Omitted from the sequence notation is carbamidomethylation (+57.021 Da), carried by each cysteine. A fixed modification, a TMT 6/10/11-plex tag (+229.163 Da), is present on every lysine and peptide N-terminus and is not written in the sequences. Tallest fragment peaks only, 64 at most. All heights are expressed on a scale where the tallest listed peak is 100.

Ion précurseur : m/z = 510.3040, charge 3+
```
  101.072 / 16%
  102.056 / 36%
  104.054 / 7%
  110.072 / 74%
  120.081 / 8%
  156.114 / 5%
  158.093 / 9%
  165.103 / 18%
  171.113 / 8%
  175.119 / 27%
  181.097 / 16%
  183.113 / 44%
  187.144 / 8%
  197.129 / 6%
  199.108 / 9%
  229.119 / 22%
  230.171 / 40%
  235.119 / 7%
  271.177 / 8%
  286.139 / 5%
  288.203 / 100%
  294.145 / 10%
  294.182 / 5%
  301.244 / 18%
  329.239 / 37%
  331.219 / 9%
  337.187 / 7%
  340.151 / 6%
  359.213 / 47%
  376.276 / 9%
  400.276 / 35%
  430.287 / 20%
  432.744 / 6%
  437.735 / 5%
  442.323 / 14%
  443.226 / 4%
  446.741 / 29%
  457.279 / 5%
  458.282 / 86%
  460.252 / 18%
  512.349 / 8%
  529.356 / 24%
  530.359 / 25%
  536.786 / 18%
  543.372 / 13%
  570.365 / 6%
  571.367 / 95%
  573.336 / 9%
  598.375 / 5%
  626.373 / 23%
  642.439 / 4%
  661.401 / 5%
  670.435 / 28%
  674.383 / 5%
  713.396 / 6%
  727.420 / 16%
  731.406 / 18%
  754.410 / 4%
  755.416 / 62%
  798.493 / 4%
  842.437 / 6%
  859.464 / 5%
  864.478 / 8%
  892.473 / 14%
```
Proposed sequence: EVLVQGTIGDLR, probability 0.99
Molecular formula: C64[13C]4H118N17[15N]O21; Share of listed intensity explained: 52%; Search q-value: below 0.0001; Measured neutral mass: 1527.890 Da; Order taken from the database: G9-D10
Peak identities:
y1	175.119
y2	288.203
y4	460.252
y5	573.336
y6	674.383
y7	731.406
y8	859.464
b1	359.213
b2	458.282
b3	571.367
b4	670.435
b5	798.493
y1-NH3	158.093
y2-NH3	271.177
y4-NH3	443.226
y7-H2O	713.396
y8-NH3	842.437
a1	331.219
a2	430.287
a3	543.372
a4	642.439
int(IG)	171.113
int(DL)	229.119
int(IGD)	286.139
imm. Q	101.072
imm. E	102.056
intact tag	230.171

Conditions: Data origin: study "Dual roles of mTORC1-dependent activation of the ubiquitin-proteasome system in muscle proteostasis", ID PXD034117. The biological material was derived from Mus musculus. Experimental condition: material: skeletal muscle. Protein cleavage by trypsin. Instrument | Q Exactive HF.